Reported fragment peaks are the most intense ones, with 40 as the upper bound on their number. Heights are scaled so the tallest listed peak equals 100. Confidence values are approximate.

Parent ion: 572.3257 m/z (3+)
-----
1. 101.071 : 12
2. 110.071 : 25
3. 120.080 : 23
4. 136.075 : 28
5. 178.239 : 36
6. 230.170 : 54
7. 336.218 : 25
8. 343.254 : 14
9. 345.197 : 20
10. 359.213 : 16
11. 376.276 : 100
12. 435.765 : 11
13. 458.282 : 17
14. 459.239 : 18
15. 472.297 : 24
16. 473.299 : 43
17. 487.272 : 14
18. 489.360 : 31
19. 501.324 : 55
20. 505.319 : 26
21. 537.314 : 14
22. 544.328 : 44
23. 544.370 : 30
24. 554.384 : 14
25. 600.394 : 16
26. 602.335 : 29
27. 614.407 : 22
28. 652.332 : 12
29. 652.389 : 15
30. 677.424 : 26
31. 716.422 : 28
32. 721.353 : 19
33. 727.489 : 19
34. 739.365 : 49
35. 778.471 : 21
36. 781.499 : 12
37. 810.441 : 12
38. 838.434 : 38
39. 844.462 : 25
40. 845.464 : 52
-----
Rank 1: (tmt)-FSMGSVVTGMLK(tmt) (confidence 99%)
Modifications: a TMT 6/10/11-plex tag on the N-terminus and a TMT 6/10/11-plex tag on K12
Theoretical neutral mass: 1713.9563 Da
Bonds covered: 7 of 11
Protein match: Acyl-CoA dehydrogenase family member 9 (ACAD9, A0ABI7WV24)
Residues: 305-316
Species: Felis catus
Neutral mass: 1713.955 Da
Peak labels: 120.080 [imm F] | 230.170 [whole tag] | 376.276 [y1] | 489.360 [y2] | 652.332 [b4] | 677.424 [y4] | 721.353 [b5-H2O] | 739.365 [b5] | 778.471 [y5] | 810.441 [a6] | 838.434 [b6]

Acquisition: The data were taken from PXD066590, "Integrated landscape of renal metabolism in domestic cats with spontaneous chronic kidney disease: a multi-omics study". Sample from Felis catus. The sample: material: kidney medulla. Proteolytic enzyme: trypsin. MS instrument: Orbitrap Fusion Lumos.